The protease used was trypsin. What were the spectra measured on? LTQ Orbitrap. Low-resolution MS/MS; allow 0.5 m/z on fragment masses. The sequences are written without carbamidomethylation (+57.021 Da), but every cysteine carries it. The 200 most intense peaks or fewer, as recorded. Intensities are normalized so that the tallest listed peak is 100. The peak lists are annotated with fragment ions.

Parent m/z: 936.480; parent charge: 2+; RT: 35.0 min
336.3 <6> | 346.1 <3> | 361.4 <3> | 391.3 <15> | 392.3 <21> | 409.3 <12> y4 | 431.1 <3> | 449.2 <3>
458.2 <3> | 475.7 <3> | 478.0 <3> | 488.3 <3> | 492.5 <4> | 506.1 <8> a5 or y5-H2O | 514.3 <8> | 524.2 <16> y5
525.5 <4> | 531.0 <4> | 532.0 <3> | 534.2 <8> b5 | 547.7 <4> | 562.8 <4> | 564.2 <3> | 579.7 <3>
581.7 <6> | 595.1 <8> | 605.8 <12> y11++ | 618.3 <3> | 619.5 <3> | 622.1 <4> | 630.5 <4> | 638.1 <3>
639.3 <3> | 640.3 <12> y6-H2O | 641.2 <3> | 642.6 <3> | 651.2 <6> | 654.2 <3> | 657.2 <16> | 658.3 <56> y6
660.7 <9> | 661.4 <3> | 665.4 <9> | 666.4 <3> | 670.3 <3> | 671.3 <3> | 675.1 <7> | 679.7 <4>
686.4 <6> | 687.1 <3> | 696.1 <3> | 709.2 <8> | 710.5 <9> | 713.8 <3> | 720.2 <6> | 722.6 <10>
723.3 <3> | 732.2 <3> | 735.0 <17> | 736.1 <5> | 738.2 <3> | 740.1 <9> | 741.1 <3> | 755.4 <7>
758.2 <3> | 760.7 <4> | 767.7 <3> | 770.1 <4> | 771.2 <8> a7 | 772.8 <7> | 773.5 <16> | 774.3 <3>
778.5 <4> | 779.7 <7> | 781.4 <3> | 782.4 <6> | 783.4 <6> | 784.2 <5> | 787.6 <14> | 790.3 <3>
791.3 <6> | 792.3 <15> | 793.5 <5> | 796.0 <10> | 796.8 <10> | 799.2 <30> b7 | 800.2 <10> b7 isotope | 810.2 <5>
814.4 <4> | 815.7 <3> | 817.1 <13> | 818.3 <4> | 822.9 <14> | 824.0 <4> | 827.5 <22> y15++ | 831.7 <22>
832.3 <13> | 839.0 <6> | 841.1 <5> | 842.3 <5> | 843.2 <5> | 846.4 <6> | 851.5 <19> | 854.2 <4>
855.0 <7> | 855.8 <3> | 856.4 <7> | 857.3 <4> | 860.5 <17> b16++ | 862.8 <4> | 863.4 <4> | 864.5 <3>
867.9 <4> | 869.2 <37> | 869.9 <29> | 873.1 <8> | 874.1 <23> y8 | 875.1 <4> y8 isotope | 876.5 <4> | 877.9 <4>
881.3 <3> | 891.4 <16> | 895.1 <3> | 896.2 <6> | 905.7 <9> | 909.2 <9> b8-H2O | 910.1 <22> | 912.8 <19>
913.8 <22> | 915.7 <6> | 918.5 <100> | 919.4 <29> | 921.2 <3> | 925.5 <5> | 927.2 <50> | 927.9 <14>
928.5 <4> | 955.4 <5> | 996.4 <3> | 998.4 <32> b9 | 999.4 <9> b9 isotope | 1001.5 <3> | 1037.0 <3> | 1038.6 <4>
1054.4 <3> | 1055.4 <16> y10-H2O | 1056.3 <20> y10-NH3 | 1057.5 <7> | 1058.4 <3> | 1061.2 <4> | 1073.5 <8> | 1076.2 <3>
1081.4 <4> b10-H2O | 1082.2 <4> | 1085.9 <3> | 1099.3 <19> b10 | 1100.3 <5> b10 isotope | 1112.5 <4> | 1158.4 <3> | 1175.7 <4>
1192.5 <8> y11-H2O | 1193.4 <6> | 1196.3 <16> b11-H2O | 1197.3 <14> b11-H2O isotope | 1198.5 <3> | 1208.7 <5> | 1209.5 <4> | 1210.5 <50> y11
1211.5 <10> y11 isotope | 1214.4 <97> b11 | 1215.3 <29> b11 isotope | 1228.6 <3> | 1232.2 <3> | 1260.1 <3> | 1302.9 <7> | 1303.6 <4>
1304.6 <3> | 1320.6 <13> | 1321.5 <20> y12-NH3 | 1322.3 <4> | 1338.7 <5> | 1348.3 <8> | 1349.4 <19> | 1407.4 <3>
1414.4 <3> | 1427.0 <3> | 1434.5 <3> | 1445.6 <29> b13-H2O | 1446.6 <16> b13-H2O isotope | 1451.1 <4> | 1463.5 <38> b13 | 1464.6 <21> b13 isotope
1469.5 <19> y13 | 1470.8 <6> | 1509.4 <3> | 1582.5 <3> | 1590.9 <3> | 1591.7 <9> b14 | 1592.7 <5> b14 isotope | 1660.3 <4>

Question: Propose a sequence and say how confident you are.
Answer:
1) FAALMQHQATDK[+6.0201]DQAGK[+6.0201] (0.99)